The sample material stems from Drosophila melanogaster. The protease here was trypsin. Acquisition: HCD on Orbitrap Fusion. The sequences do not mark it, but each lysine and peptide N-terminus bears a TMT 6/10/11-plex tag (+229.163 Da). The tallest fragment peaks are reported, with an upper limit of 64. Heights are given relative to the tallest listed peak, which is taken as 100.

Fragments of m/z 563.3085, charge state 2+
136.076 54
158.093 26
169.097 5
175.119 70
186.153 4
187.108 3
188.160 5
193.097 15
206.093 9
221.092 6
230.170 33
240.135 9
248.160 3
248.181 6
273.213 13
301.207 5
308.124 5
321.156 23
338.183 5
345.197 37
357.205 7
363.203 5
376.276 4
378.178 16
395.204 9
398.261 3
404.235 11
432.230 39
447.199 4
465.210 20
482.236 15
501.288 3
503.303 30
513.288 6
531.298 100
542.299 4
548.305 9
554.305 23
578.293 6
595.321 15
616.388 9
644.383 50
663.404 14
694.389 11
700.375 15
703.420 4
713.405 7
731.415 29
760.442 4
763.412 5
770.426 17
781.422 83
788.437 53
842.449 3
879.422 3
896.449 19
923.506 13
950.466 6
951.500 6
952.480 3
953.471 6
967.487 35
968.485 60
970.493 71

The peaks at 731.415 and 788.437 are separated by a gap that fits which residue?
The peaks are 57.022 apart, matching glycine (G) with residue mass 57.021.

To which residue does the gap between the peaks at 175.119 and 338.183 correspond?
For a gap of 163.064, the match is tyrosine (Y), with residue mass 163.063.

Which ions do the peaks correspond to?
y1 +R (175.119), y2 +Y (338.183), y3 +G (395.204), y4 +S (482.236), y5 +I (595.321), y6 +V (694.389), y7 +S (781.422), b1 +D (345.197), b2 +S (432.230), b3 +V (531.298), b4 +I (644.383), b5 +S (731.415), b6 +G (788.437), b7 +Y (951.500), y1-17 (158.093), y2-17 (321.156), y3-17 (378.178), y4-17 (465.210), y5-17 (578.293), y7-18 (763.412), b3-18 (513.288), b5-18 (713.405), b6-18 (770.426), a2 (404.235), a3 (503.303), a4 (616.388), a5 (703.420), a6 (760.442), a7 (923.506), prec-18^2 (554.305), internal-SV-18 (169.097), internal-SV (187.108), internal-GY-28 (193.097), internal-GY (221.092), internal-SGY (308.124), immonium Y (136.076), cleaved tag (230.170)

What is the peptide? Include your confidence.
DSVISGYR
Conf.: firm, 99%

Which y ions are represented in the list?
y1, y2, y3, y4, y5, y6 and y7.